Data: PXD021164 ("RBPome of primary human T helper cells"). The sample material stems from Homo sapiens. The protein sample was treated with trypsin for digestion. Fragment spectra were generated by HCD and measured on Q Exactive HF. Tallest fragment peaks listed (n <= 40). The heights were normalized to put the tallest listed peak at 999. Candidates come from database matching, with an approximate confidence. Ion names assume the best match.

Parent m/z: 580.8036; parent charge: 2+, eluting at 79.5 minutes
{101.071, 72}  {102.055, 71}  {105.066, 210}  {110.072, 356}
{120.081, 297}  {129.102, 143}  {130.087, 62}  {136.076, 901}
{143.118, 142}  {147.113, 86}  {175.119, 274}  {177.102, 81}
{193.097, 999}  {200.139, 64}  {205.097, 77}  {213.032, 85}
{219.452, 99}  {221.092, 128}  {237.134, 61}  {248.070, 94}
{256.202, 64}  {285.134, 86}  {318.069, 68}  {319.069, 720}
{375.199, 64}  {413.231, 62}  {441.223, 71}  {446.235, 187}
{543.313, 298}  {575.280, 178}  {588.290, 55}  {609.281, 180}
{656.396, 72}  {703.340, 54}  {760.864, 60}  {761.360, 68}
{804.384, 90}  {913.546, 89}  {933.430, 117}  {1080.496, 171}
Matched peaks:
147.113 → y1 +K
543.313 → y4 +PE(+57.02)L
656.396 → y5 +L
913.546 → y8 +GSL
248.070 → b2 +SC(+57.02)
129.102 → y1-H2O
130.087 → y1-NH3
Shortlist: {"SC(+57.02)GSLLPE(+57.02)LK": "40%"}
Precursor neutral mass: 1159.593 Da